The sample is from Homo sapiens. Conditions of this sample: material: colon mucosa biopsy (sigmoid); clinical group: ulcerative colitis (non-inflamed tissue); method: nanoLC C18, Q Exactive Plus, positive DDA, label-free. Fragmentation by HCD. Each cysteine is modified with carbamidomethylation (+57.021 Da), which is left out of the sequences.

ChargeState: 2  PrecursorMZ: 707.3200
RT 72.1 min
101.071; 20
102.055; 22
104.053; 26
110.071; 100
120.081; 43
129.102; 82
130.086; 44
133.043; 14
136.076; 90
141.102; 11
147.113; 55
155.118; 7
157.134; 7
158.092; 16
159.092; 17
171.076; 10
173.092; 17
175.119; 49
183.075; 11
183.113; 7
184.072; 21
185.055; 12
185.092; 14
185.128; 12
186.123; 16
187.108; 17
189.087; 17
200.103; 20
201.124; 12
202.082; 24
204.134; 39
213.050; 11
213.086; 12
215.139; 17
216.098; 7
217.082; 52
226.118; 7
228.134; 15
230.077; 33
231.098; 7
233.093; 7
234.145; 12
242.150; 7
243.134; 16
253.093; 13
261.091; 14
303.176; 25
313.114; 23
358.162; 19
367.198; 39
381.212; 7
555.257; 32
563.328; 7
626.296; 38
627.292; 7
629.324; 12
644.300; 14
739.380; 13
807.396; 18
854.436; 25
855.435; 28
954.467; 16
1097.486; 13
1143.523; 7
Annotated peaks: y1 +K 147.113, y2 +G 204.134, y3 +Y 367.198, y5 +GM 555.257, y6 +A 626.296, y7 +L 739.380, y9 +TN 954.467, b2 +ND 230.077, y1-H2O 129.102, y1-NH3 130.086, y2-H2O 186.123, y2-NH3 187.108, b2-NH3 213.050, b3-H2O 313.114, a2 202.082, LAG internal 242.150, E immonium 102.055, M immonium 104.053, Y immonium 136.076
Call: NDTETNLAGMYGK
Match confidence: secure, 99%
Other contenders: none
Modifications: none; Mass error: +0.9 ppm; Protein match: Golgin subfamily A member 5 (GOLGA5, Q8TBA6); Residues whose order the peaks leave open: N1-D2, T3-E4, T5-N6, G9-M10